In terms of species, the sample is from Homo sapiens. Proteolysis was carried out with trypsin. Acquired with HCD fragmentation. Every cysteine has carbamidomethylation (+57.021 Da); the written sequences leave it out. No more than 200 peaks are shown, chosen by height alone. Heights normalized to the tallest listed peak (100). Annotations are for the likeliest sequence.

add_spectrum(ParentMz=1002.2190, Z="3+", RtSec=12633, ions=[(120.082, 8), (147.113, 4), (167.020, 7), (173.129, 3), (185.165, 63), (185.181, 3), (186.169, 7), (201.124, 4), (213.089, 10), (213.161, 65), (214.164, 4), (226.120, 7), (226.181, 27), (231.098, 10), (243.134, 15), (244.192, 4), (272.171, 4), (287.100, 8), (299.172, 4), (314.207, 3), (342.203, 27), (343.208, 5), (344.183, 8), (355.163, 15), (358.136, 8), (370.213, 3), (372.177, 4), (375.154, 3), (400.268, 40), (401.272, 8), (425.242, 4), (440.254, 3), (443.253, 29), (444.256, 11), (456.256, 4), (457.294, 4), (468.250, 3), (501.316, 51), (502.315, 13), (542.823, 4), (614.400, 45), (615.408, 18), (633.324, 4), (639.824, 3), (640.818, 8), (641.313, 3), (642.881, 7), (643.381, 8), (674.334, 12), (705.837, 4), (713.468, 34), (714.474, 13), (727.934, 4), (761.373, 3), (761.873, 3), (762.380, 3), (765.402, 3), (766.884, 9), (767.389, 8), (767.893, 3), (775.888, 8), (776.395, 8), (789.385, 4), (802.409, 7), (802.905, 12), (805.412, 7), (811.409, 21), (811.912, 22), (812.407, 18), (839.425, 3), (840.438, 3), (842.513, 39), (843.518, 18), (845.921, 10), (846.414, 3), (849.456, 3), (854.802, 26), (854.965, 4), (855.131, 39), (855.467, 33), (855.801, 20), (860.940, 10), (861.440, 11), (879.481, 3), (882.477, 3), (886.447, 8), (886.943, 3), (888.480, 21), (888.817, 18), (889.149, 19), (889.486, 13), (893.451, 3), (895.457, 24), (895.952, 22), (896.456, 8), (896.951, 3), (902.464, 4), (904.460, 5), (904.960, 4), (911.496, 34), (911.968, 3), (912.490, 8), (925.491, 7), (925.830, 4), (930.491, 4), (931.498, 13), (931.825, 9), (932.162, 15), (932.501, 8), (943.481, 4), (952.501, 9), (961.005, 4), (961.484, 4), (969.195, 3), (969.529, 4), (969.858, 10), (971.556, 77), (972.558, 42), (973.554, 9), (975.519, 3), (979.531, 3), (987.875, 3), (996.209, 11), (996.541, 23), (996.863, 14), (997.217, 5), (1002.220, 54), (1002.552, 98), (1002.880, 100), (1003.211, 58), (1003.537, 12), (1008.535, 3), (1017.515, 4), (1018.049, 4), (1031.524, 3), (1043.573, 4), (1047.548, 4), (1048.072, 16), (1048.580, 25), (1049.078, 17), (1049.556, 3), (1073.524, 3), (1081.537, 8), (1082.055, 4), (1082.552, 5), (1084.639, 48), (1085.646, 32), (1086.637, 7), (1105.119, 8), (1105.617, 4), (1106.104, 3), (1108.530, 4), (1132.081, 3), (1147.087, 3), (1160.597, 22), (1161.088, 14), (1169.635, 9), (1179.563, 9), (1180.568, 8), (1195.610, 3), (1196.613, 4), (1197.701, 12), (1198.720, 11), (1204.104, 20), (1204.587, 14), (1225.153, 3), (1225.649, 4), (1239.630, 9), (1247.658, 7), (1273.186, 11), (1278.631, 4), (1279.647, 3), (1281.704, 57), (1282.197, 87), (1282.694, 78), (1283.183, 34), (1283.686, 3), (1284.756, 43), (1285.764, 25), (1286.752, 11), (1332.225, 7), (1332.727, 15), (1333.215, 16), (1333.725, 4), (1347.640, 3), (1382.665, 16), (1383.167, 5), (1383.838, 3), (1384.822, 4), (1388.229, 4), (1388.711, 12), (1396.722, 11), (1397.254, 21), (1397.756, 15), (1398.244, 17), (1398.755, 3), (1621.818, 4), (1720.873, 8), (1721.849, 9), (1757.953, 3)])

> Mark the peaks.
* 1002.88 = precursor^3 13C2
* 1002.55 = precursor^3 13C
* 1282.20 = y23^2 13C
* 1282.69 = y23^2 13C2
* 971.56 = y8
* 213.16 = b2
* 185.17 = a2
* 1003.21 = precursor^3 13C3
* 1281.70 = y23^2
* 1002.22 = precursor^3
* 501.32 = y4
* 1084.64 = y9
* 614.40 = y5
* 1284.76 = y11
* 972.56 = y8 13C
* 400.27 = y3
* 842.51 = y7
* 713.47 = y6
* 1085.65 = y9 13C
* 443.25 = b4
* 342.20 = b3
* 1285.76 = y11 13C
* 1048.58 = y19^2 13C
* 895.46 = b17-H2O^2
* 996.54 = precursor-NH3^3
* 811.91 = b15^2 13C
* 895.95 = b17-H2O^2 13C
* 811.41 = b15^2
* 888.48 = y24^3
* 889.15 = y24^3 13C2
* 812.41 = b15^2 13C2
* 843.52 = y7 13C
* 615.41 = y5 13C
* 888.82 = y24^3 13C
* 1049.08 = y19^2 13C2
* 1048.07 = y19^2
* 1332.73 = y24^2 13C
* 932.16 = y25^3 13C2
* 243.13 = internal LE
* 355.16 = internal PQE
* 502.32 = y4 13C
* 714.47 = y6 13C
* 889.49 = y24^3 13C3
* 931.50 = y25^3
* 802.91 = b15-NH3^2
* 444.26 = b4 13C
* 861.44 = b16^2 13C
* 1273.19 = y23-NH3^2
* 996.21 = precursor-H2O^3
* 969.86 = y26^3 13C2
* 231.10 = internal ET
* 213.09 = internal ET-H2O
* 860.94 = b16^2
* 973.55 = y8 13C2
* 931.83 = y25^3 13C
* 766.88 = b14-H2O^2
* 1720.87 = b16
* 932.50 = y25^3 13C3
* 344.18 = internal LET
* 775.89 = b14^2
* 401.27 = y3 13C
* 767.39 = b14-H2O^2 13C
* 776.40 = b14^2 13C
* 896.46 = b17-H2O^2 13C2
* 643.38 = y11^2 13C
* 642.88 = y11^2
* 226.12 = internal PQ
* 802.41 = b15-H2O^2
* 1247.66 = b11
* 186.17 = a2 13C
* 1332.23 = y24^2
* 343.21 = b3 13C
* 1082.55 = b20^2 13C
* 904.46 = b17^2
* 214.16 = b2 13C
* 961.01 = b18^2
* 969.53 = y26^3 13C
* 1082.06 = b20^2
* 372.18 = internal LEE
* 201.12 = internal TV
* 904.96 = b17^2 13C
* 1047.55 = b9
* 1388.23 = y25-NH3^2
* 727.93 = y13^2
* 147.11 = y1
* 425.24 = b4-H2O
* 542.82 = y9^2
* 1621.82 = b15
* 969.20 = y26^3
* 1383.84 = y12
* 314.21 = a3
* 375.15 = internal SSEA
* 767.89 = b14-H2O^2 13C2
* 1757.95 = y16
* 1008.54 = b19-H2O^2
* 879.48 = y16^2
* 896.95 = b17-H2O^2 13C3
* 173.13 = internal TV-CO

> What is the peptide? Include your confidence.
VLETPQEIHTVSSEAVSLLEEVITPRK
Probability correct: 99%